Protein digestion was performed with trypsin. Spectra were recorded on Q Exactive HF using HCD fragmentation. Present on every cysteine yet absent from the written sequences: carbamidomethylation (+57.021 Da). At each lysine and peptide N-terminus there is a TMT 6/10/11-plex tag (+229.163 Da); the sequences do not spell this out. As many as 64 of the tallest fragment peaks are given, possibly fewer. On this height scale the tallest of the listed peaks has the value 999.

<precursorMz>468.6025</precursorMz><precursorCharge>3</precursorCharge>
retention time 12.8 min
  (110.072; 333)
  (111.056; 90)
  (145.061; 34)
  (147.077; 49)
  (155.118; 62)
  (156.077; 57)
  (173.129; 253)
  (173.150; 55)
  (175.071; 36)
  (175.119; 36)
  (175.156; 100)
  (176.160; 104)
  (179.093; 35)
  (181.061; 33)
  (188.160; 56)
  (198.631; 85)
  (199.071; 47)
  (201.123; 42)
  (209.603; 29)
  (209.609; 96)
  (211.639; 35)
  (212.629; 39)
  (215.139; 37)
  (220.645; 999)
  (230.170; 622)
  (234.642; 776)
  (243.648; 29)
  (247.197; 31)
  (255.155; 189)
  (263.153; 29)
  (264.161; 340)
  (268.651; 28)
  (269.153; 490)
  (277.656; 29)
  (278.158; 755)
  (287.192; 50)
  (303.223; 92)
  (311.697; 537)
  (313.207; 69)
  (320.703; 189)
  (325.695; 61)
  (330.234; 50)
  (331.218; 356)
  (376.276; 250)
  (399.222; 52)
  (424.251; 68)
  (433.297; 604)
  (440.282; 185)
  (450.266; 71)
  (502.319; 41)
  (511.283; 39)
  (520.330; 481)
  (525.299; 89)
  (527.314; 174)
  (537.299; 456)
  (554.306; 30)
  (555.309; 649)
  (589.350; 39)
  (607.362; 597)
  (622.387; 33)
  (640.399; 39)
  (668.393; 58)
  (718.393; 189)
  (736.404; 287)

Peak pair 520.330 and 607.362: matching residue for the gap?
Here the gap is 87.032, a match for serine (S) with its residue mass of 87.032.

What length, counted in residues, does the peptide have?
Peptide length = 9 residues.

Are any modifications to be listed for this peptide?
No modifications to list.

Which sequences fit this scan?
* THSIESSGK	0.99

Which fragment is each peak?
ion	m/z
y1	376.276
y2	433.297
y3	520.330
y4	607.362
y5	736.404
y8++	537.299
b1	331.218
b2++	234.642
b3	555.309
b3++	278.158
b4	668.393
b5++	399.222
y3-H2O	502.319
y4-H2O	589.350
y5-H2O	718.393
b2-H2O	450.266
b3-H2O++	269.153
b4-H2O++	325.695
a1	303.223
a2	440.282
a3	527.314
a4	640.399
internal SG	145.061
internal SS-CO	147.077
internal SI-CO	173.129
internal SS	175.071
internal SI	201.123
imm(H)	110.072
tag ion	230.170